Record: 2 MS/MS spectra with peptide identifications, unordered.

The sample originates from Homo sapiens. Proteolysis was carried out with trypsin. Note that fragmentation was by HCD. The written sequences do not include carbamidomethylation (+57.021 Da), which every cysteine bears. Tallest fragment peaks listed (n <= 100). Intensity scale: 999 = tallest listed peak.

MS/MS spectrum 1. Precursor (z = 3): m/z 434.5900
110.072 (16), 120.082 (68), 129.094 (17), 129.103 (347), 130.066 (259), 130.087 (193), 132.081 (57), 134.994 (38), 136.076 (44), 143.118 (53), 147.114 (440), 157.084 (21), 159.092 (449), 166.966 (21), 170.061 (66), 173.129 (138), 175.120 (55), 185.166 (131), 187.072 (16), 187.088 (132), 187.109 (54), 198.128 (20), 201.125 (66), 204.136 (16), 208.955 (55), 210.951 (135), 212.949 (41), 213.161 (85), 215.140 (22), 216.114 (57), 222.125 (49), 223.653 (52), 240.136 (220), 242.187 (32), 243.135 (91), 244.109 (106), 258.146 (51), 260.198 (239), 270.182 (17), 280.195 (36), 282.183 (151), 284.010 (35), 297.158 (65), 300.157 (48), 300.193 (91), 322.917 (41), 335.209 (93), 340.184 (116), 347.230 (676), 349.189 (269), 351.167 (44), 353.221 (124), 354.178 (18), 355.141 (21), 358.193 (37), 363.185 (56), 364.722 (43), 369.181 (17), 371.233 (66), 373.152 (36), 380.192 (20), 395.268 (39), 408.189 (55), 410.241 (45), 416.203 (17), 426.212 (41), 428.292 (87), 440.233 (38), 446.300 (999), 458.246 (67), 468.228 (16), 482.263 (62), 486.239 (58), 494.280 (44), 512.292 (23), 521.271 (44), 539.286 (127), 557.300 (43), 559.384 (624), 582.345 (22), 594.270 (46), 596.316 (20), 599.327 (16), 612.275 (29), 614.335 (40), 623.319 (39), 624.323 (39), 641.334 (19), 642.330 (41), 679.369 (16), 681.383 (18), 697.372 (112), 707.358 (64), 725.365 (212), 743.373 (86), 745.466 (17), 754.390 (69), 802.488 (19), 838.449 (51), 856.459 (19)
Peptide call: EKLEGWLVSIK
How sure: 99%
Alternative assignments: -
Elemental formula: C61H100N14O17; Intensity explained: 69%; From protein: DNA-directed RNA polymerase I subunit RPA2 (POLR1B, Q9H9Y6); Organism: Homo sapiens; Residues the ladder does not order: E1-K2
Assignments:
y1-H2O: 129.103
y1-NH3: 130.087
y1: 147.114
Imm-W: 159.092
int SI-CO: 173.129
int LV-CO: 185.166
int EG: 187.072
int VS: 187.109
int SI: 201.125
int LV: 213.161
y4-NH3^2: 215.140
int GW-CO: 216.114
y4^2: 223.653
b2-H2O: 240.136
y2-H2O: 242.187
int LE: 243.135
int GW: 244.109
b2: 258.146
y2: 260.198
y5^2: 280.195
int LVS-H2O: 282.183
int LEG: 300.157
int LVS: 300.193
y3: 347.230
b3-H2O: 353.221
int EGW-H2O: 355.141
b6-H2O^2: 363.185
y6-NH3^2: 364.722
b3: 371.233
int EGW: 373.152
y4-H2O: 428.292
y4: 446.300
b4-H2O: 482.263
int LEGW: 486.239
b5-H2O: 539.286
b5: 557.300
y5: 559.384
b6-H2O: 725.365
b6: 743.373
y6: 745.466
y7: 802.488
b7-H2O: 838.449
b7: 856.459

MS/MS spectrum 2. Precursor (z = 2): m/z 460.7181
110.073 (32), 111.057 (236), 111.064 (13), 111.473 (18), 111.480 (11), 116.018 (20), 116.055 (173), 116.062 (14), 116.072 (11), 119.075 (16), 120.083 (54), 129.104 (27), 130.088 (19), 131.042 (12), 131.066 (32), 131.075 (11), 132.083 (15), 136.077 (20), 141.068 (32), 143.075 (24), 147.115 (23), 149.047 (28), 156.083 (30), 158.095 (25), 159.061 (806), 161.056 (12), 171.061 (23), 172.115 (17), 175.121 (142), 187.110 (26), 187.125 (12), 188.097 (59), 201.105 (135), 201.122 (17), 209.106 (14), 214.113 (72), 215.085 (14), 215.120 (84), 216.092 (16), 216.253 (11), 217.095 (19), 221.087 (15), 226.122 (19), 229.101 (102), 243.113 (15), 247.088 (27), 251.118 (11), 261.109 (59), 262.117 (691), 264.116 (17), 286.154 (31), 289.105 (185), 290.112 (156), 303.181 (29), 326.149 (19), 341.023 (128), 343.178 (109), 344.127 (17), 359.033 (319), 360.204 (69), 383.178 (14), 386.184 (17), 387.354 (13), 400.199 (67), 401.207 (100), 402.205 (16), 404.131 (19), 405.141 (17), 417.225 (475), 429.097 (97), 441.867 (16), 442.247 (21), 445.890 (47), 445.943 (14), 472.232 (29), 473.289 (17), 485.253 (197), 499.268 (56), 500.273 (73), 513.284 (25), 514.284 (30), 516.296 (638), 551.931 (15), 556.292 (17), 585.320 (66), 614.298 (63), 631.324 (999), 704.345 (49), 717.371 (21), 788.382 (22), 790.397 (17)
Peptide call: [Carbamyl]-M[Oxidation]VDVGGQR
How sure: 99%
Alternative assignments: -
Elemental formula: C35H61N13O14S; Intensity explained: 36%; Residues the ladder does not order: M1-V2
Assignments:
y1-NH3: 158.095
y1: 175.121
b2-CH4SO: 226.122
int GGQ: 243.113
y2-NH3: 286.154
y2: 303.181
y3-NH3: 343.178
y3: 360.204
y4-NH3: 400.199
y4: 417.225
y5-NH3: 499.268
y5: 516.296
y6-NH3: 614.298
y6: 631.324